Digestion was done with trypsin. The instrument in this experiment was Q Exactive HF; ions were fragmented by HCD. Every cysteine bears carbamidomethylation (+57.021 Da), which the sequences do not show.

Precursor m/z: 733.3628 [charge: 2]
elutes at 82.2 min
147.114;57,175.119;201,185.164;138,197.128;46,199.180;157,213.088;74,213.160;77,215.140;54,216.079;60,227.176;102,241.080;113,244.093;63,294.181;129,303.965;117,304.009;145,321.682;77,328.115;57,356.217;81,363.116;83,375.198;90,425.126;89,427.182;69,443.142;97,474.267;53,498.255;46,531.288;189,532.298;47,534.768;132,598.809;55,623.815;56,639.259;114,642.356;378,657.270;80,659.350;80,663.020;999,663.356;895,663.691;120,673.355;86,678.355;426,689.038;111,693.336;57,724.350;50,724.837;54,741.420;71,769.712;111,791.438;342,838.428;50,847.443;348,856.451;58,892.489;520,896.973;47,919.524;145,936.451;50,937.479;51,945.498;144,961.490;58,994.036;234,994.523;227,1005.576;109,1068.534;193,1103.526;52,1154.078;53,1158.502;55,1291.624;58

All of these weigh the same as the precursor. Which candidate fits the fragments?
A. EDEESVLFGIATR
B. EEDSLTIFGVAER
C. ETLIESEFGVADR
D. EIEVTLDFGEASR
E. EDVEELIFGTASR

Option: B; peptide: EEDSLTIFGVAER.

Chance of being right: 0.99
Explained peaks: 175.12 (y1 +R); 375.20 (y3 +AE); 474.27 (y4 +V); 531.29 (y5 +G); 678.36 (y6 +F); 791.44 (y7 +I); 892.49 (y8 +T); 1005.58 (y9 +L); 241.08 (b2-H2O); 443.14 (b4-H2O); 657.27 (b6-H2O); 724.35 (prec-H2O 2+)